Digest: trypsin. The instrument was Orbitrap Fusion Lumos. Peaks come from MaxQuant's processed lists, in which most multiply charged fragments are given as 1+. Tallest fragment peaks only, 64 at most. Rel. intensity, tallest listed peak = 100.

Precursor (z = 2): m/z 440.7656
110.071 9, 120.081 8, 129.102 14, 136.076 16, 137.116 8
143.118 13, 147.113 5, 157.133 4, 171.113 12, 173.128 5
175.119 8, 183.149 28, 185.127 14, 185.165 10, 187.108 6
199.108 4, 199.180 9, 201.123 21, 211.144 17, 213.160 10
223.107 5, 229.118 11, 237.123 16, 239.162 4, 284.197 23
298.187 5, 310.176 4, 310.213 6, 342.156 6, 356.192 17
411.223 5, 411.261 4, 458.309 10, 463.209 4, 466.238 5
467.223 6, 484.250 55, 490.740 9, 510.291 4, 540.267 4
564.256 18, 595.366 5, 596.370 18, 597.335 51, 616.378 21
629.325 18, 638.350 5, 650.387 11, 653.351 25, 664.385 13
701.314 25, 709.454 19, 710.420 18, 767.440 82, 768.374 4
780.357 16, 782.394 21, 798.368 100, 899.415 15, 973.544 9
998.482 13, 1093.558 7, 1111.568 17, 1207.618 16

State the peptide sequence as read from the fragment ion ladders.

The precursor m/z of 440.7656 at charge 2+ translates to a neutral mass of 879.517 Da.

The y ladder begins at 19.018 (water plus a proton) and is read from the C-terminus:
y1 185.127: +166.109 = R(+10.01)
y3 356.192: +171.065 = a gap (could be G + N, in either order)
y4 484.250: +128.058 = Q
y5 597.335: +113.085 = L/I
y6 710.420: +113.085 = L/I
y7 767.440: +57.020 = G
Subtracting the last y ion from MH+: 113.08 = L/I

b ladder as read from the N-terminus, with a proton (1.007) as the base:
b2 171.113: +170.106 = a gap (could be A + V, or G + L/I, in either order)
b3 284.197: +113.084 = L/I

Reading, N- to C-terminus: LGLLQ<gap 171.065>R(+10.01) (unresolved stretches are given as masses). Each L may be isoleucine.

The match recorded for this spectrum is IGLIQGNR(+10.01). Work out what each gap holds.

- GN: calculated 171.064, observed 171.065
The whole peptide comes to 879.517 Da, against 879.517 measured.

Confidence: 99%
Matched peaks:
  767.440 y7
  484.250 y4
  597.335 y5
  284.197 b3
  710.420 y6
  356.192 y3
  185.127 y1
  143.118 a2
  171.113 b2
  467.223 y4-17
  466.238 y4-18